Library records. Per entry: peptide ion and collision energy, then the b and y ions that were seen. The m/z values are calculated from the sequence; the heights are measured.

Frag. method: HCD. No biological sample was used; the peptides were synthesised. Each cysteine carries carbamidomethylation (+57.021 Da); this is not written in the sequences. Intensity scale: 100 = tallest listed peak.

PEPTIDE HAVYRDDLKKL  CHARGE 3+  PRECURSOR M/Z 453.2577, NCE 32
peak(549.7881, 100) "b9 2+"
peak(132.1019, 93) "y1"
peak(209.1033, 89) "b2"
peak(429.1987, 77) "b7 2+"
peak(260.1969, 63) "y2"
peak(857.3900, 43) "b7"
peak(613.8356, 36) "b10 2+"
peak(610.8535, 35) "y10 2+"
peak(575.3350, 31) "y9 2+"
peak(485.7407, 25) "b8 2+"
peak(970.4741, 21) "b8"
peak(308.1717, 14) "b3"
peak(1098.5691, 13) "b9"
peak(371.6852, 11) "b6 2+"

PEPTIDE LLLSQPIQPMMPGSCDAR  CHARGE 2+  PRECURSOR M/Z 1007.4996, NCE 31
peak(1121.4536, 100) "y10"
peak(1459.6490, 75) "y13"
peak(227.1754, 45) "b2"
peak(762.3199, 45) "y7"
peak(246.1561, 23) "y2"
peak(1249.5122, 16) "y11"
peak(340.2595, 12) "b3"
peak(893.3604, 10) "y8"
peak(175.1190, 6) "y1"
peak(555.3501, 6) "b5"
peak(1674.7396, 5) "y15"
peak(427.2915, 4) "b4"
peak(730.3282, 4) "y13 2+"
peak(1362.5963, 4) "y12"
peak(1024.4009, 4) "y9"
peak(1587.7076, 3) "y14"
peak(893.5455, 2) "b8"
peak(521.2137, 2) "y4"
peak(665.2672, 2) "y6"
peak(1493.7855, 2) "b14"
peak(608.2457, 2) "y5"
peak(561.2305, 2) "y10 2+"
peak(1787.8237, 2) "y16"

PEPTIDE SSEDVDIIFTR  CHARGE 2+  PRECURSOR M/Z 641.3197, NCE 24
peak(764.4301, 100) "y6"
peak(536.3191, 85) "y4"
peak(649.4032, 47) "y5"
peak(423.2350, 44) "y3"
peak(419.1409, 34) "b4"
peak(978.5255, 32) "y8"
peak(518.2093, 20) "b5"
peak(175.0713, 19) "b2"
peak(175.1190, 15) "y1"
peak(863.4985, 14) "y7"
peak(1107.5681, 14) "y9"
peak(276.1666, 12) "y2"
peak(746.3203, 12) "b7"
peak(633.2362, 12) "b6"
peak(554.2877, 12) "y9 2+"
peak(859.4044, 10) "b8"

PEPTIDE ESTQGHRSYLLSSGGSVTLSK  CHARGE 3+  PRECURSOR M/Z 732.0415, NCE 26
peak(922.4840, 100) "y10"
peak(580.2782, 99) "b10 2+"
peak(636.8202, 88) "b11 2+"
peak(835.4520, 55) "y9"
peak(523.7361, 41) "b9 2+"
peak(1035.5681, 41) "y11"
peak(748.4199, 40) "y8"
peak(680.3362, 37) "b12 2+"
peak(874.9681, 36) "y17 2+"
peak(234.1448, 10) "y2"
peak(989.5212, 10) "y19 2+"
peak(723.8522, 10) "b13 2+"
peak(924.4478, 9) "b18 2+"
peak(691.3985, 9) "y7"
peak(938.9974, 8) "y18 2+"
peak(1148.6521, 7) "y12"
peak(780.8737, 7) "b15 2+"
peak(147.1128, 6) "y1"
peak(461.7456, 6) "y10 2+"
peak(777.9279, 5) "y15 2+"

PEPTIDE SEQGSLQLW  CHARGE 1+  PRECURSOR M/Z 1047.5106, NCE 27
peak(843.4207, 100) "b8"
peak(730.3366, 87) "b7"
peak(602.2780, 55) "b6"
peak(446.2398, 31) "y3"
peak(489.1940, 30) "b5"
peak(205.0972, 24) "y1"
peak(345.1405, 20) "b3"
peak(831.4359, 20) "y7"
peak(318.1812, 18) "y2"
peak(402.1619, 18) "b4"
peak(559.3239, 10) "y4"
peak(217.0819, 10) "b2"
peak(703.3774, 5) "y6"

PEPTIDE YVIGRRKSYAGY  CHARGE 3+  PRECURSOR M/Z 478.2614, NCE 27
peak(626.3515, 100) "b11 2+"
peak(585.8226, 41) "y10 2+"
peak(597.8408, 36) "b10 2+"
peak(182.0812, 26) "y1"
peak(635.3568, 25) "y11 2+"
peak(239.1026, 13) "y2"
peak(562.3222, 5) "b9 2+"
peak(263.1390, 4) "b2"
peak(529.2805, 3) "y9 2+"
peak(437.2745, 1) "b7 2+"
peak(310.1397, 1) "y3"
peak(480.7905, 1) "b8 2+"
peak(373.2270, 1) "b6 2+"
peak(745.4468, 1) "b6"
peak(500.7698, 1) "y8 2+"